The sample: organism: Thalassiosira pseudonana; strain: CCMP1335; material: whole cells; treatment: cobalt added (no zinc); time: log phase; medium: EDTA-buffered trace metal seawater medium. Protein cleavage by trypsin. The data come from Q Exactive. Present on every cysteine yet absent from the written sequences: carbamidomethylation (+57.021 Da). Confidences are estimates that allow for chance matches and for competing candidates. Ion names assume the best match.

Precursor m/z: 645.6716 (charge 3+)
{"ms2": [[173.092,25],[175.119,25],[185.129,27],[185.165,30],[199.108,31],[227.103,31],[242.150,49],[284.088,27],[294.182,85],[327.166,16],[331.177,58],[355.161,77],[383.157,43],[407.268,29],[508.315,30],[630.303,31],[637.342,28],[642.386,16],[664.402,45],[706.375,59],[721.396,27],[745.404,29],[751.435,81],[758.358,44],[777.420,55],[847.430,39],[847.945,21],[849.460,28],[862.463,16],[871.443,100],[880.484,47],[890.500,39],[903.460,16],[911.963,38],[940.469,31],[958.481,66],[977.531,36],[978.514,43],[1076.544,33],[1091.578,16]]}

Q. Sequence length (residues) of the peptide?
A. The peptide is 17 residues long.

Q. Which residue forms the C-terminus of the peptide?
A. Lysine (K).

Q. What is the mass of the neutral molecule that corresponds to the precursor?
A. 1933.993 Da, obtained as 3 × (m/z − 1.00728).

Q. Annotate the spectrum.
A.
199.108 → PE-28 internal
227.103 → PE internal
242.150 → b2
294.182 → y2
407.268 → y3
508.315 → y4
664.402 → y6
751.435 → y7
847.430 → y15^2
862.463 → y8-18
871.443 → b7
880.484 → y8
940.469 → b8-18
958.481 → b8
977.531 → y9

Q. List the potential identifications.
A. IQNRPFDSPESGVTIFK [very strong]

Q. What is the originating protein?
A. Mitochondrial carrier protein (THAPSDRAFT_31011, B8BQI9, Thalassiosira pseudonana), residues 231 to 247.

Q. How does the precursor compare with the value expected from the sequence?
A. Error in ppm: +1.6 (calculated m/z 645.6705).

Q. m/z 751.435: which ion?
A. The ion at m/z 751.435 is y7, corresponding to the last 7 residues (SGVTIFK), charge 1+.